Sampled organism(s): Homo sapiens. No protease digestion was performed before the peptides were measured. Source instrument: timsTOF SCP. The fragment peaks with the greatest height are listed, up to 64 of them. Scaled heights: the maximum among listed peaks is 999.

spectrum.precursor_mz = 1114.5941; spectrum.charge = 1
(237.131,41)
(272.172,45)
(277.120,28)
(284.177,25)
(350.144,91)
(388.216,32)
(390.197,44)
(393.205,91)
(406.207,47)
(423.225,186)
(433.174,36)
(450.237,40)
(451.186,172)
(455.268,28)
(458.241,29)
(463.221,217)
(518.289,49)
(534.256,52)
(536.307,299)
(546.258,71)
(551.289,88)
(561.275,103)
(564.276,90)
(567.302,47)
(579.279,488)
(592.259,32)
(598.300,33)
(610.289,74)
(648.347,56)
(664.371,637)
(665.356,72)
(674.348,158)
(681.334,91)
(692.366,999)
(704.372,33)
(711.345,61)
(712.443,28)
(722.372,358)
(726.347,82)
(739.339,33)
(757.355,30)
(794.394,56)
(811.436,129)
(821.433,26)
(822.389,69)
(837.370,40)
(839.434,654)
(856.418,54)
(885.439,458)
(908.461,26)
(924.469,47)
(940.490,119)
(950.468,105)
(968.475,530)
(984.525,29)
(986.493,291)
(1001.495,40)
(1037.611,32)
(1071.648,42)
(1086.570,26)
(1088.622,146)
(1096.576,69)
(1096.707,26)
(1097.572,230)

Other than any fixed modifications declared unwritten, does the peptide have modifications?
No, nothing to report.

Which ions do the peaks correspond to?
m/z 423.225: y3 +FEK
m/z 536.307: y4 +I
m/z 665.356: y5 +E
m/z 722.372: y6 +G
m/z 885.439: y7 +Y
m/z 986.493: y8 +T
m/z 450.237: b4
m/z 579.279: b5 +E
m/z 692.366: b6 +I
m/z 839.434: b7 +F
m/z 968.475: b8 +E
m/z 704.372: y6-18
m/z 561.275: b5-18
m/z 674.348: b6-18
m/z 821.433: b7-18
m/z 950.468: b8-18
m/z 551.289: a5
m/z 664.371: a6
m/z 811.436: a7
m/z 940.490: a8
m/z 1096.576: prec-18
m/z 1097.572: prec-17
m/z 277.120: internal FE
m/z 451.186: internal TYGE
m/z 463.221: internal YGEI

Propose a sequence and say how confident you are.
KTYGEIFEK - 99%

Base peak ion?
At m/z 692.366 the ion is b6, which denotes the first 6 residues (KTYGEI), charge 1+.

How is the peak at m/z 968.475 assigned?
m/z 968.475 corresponds to b8, i.e. the first 8 residues (KTYGEIFE), charge 1+.